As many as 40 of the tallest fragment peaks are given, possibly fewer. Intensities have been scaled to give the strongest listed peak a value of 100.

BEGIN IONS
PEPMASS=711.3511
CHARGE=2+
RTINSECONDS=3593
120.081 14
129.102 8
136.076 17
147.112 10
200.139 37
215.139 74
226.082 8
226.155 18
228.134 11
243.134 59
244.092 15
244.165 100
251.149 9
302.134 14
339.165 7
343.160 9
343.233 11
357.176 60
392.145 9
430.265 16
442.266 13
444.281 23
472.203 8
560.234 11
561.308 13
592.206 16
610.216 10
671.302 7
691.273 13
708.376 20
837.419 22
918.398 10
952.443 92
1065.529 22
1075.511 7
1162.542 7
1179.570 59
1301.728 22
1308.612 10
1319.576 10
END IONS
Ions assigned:
147.11 y1
244.17 y2
343.23 y3
430.27 y4
561.31 y5
708.38 y6
837.42 y7
952.44 y8
1065.53 y9
1179.57 y10
1308.61 y11
243.13 b2
357.18 b3
129.10 y1-18
226.16 y2-18
1162.54 y10-17
339.17 b3-18
215.14 a2
200.14 int. NI-28
226.08 int. EN-18
228.13 int. NI
244.09 int. EN
343.16 int. NID
392.15 int. DEF
472.20 int. ENID
120.08 Imm-F
First choice: LENIDEFMSVPK, probability 99%
Chemical formula: C63H100N14O21S | Calculated mass: 1420.6908 Da | Error: -2.2 ppm | Bond coverage: 11 of 11 | Species: Staphylococcus aureus | Order not shown by the fragments: none

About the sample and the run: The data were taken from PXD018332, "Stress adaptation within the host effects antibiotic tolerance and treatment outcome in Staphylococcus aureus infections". The biological source of the sample is Staphylococcus aureus. The study asks how host-mediated stress (acidic pH, neutrophils, murine abscesses) and antibiotic treatment promote antibiotic-tolerant persisters in Staphylococcus aureus. Proteomics of insoluble protein fractions was used to link protein aggregation with dormancy and regrowth. Digestion protease: trypsin. MS/MS acquired on Q Exactive.